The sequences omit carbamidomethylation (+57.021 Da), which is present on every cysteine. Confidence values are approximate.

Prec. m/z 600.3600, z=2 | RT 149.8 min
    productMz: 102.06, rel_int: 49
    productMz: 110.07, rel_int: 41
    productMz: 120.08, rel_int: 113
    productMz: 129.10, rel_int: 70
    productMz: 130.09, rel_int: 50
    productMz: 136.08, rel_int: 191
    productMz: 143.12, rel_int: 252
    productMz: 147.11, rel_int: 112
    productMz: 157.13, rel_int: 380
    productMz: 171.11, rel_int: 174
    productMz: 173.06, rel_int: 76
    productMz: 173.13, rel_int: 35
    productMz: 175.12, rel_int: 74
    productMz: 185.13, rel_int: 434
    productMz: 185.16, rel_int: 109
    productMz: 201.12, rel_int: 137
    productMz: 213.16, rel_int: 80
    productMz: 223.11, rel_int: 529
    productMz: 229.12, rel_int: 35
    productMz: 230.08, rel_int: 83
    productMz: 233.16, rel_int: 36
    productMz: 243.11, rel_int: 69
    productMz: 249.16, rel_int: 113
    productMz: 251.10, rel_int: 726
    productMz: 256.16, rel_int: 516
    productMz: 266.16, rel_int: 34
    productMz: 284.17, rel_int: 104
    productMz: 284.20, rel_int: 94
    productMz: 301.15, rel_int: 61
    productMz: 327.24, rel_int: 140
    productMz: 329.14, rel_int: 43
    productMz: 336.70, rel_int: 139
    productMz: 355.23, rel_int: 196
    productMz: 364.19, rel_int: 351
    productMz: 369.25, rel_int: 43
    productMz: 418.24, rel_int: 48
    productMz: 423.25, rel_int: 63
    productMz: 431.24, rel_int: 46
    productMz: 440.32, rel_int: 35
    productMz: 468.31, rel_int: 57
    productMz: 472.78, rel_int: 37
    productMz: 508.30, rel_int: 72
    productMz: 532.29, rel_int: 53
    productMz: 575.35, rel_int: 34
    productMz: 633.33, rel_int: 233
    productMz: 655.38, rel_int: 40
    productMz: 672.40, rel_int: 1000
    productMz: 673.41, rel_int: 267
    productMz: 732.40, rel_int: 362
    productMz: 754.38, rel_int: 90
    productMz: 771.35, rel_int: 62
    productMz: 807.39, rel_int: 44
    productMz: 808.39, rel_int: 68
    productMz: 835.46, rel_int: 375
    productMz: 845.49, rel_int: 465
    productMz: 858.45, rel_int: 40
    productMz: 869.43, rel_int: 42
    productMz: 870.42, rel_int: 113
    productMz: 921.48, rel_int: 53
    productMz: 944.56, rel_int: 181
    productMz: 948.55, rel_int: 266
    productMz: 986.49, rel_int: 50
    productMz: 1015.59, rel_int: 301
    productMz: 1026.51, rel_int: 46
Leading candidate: ALAVLVTTFHK
Posterior probability: 0.99
Elemental formula: C57H94N14O14
Matched intensity: 41%
Source protein: Protein S100-A2 (S100A2, P29034)
Residues: 9-19
Protein's organism: Homo sapiens
Measured neutral mass: 1198.705 Da
Order not fixed by the main ion series: A1-L2
Ion assignments:
110.07  immonium H
120.08  immonium F
129.10  y1-H2O
130.09  y1-NH3
147.11  y1
157.13  a2
185.13  b2
256.16  b3
266.16  y2-H2O
284.17  y2
284.20  internal-LAV
327.24  a4
355.23  b4
423.25  y7 2+
431.24  y3
440.32  a5
468.31  b5
472.78  y8 2+
508.30  y9 2+
532.29  y4
633.33  y5
732.40  y6
845.49  y7
944.56  y8
1015.59  y9

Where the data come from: Organism(s): Homo sapiens. The sample: material: cell line; strain: 59M. Fragmentation used: HCD.